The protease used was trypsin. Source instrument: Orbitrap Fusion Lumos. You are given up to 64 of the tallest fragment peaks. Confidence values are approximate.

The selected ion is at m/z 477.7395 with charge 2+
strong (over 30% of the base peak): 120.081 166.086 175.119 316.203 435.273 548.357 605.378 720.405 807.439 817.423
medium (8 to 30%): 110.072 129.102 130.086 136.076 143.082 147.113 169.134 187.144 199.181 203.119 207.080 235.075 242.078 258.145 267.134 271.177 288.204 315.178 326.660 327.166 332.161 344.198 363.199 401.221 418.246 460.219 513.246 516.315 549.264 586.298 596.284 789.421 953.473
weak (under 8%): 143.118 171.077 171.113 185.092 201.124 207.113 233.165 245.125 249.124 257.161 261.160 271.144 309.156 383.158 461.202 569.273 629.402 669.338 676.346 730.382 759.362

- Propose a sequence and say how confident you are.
  M[+15.9949]SDGLFLR, probability 0.99

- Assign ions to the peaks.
  F immonium = 120.081, internal GL-CO = 143.118, b2-CH4SO = 171.077, internal GL = 171.113, y1 = 175.119, a2 = 207.080, internal LF-CO = 233.165, b2 = 235.075, internal LF = 261.160, y2-NH3 = 271.177, y2 = 288.204, y3-NH3 = 418.246, y3 = 435.273, y4 = 548.357, y5 = 605.378, y6 = 720.405, y7-H2O = 789.421, y7 = 807.439

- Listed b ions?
  b2.

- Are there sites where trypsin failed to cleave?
  None.

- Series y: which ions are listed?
  y1, y2, y3, y4, y5, y6 and y7.